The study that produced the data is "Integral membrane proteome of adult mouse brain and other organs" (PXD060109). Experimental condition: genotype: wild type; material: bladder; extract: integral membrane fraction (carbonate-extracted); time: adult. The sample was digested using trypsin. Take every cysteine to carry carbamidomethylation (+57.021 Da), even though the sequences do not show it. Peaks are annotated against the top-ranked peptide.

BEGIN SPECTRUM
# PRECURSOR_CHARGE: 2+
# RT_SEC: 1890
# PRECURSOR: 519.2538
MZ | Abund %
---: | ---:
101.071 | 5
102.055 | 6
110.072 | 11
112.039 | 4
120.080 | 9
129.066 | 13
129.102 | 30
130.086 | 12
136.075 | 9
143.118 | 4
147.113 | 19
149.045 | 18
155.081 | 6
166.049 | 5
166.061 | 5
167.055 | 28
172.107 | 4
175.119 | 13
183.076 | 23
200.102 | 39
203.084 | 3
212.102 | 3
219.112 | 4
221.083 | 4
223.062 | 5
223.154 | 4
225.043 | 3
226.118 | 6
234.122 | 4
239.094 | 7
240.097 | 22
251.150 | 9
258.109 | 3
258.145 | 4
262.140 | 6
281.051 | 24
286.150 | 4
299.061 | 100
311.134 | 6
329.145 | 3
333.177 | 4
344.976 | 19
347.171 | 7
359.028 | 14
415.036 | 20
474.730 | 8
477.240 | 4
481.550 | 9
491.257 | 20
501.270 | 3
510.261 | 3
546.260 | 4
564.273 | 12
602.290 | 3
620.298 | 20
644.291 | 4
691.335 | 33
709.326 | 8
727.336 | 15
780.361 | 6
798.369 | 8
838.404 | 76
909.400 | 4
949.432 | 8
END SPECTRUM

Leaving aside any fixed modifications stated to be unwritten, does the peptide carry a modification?
No reportable modification.

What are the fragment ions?
101.071 [imm(Q)]; 102.055 [imm(E)]; 120.080 [imm(F)]; 172.107 [a2]; 175.119 [y1]; 183.076 [b2-NH3]; 200.102 [b2]; 286.150 [y2-NH3]; 347.171 [b3]; 474.730 [y8-H2O++]; 491.257 [y4]; 602.290 [y5-H2O]; 620.298 [y5]; 691.335 [y6]; 838.404 [y7]; 949.432 [y8-NH3]

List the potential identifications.
AQFAESTQR
Match probability: 99%
Close rivals: none

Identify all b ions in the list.
b2 and b3.

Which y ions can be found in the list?
y1, y4, y5, y6 and y7.